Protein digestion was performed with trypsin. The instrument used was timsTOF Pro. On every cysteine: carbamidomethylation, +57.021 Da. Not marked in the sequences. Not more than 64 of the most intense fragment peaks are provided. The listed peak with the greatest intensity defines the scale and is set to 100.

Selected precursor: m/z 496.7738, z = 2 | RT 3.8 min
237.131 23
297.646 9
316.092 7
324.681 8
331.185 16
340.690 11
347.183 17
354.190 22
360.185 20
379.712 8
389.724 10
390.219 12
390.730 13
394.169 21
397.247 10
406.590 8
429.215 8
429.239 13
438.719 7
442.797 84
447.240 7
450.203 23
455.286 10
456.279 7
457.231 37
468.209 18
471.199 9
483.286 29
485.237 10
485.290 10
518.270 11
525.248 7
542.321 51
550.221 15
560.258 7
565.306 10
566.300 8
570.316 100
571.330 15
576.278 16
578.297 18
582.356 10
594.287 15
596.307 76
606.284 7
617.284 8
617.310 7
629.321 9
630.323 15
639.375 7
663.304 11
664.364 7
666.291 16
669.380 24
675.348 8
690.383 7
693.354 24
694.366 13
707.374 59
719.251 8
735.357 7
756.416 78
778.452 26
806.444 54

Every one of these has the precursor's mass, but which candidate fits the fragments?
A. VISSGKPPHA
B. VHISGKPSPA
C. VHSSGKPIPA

C
Matches (b and y ions) = 3 for A, 4 for B and 8 for C.

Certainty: secure
Fragment annotation:
756.42  y8
596.31  b6
806.44  b8
778.45  a8
693.35  b7
669.38  y7
237.13  b2
450.20  b5-H2O
360.19  int SSGK
468.21  b5
578.30  b6-H2O
347.18  b7^2+
582.36  y6
675.35  b7-H2O
447.24  y9^2+